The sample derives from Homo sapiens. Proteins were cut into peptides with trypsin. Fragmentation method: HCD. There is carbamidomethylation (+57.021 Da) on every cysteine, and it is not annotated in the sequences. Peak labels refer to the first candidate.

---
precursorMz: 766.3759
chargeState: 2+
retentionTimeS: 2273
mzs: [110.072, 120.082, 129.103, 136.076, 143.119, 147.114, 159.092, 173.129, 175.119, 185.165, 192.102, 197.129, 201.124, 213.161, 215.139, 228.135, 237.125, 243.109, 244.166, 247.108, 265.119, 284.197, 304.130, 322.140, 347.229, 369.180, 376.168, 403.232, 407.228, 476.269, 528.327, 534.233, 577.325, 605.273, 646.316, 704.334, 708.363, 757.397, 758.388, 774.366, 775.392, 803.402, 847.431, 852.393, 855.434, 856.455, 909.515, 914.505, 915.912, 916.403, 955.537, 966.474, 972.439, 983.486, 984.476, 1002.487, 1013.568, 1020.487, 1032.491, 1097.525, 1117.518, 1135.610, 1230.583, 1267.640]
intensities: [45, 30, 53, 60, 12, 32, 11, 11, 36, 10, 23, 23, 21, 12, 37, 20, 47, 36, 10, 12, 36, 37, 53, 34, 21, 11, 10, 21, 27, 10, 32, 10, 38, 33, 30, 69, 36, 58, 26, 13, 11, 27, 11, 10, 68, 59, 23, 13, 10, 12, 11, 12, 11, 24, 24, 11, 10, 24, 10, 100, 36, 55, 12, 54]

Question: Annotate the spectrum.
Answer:
y(1) +K	147.114
y(3) +TV	347.229
y(4) +E	476.269
y(5) +T	577.325
y(6) +M	708.363
y(7) +F	855.434
y(8) +Q	983.486
y(9) +N	1097.525
y(11) +GI	1267.640
b(2) +YT	265.119
b(3) +G	322.140
y(1)-H2O	129.103
y(8)-NH3	966.474
b(2)-H2O	247.108
b(3)-H2O	304.130
a(2)	237.125
imm. F	120.082
imm. Y	136.076

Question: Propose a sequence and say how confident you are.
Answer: {"YTGINQFMTETVK": 0.99}

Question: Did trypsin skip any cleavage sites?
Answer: There are none.

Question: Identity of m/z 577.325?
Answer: For m/z 577.325, the assignment is y(5): the last 5 residues (TETVK), charge 1+.

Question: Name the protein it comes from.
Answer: DNA polymerase theta (POLQ, O75417), residues 2420 to 2432.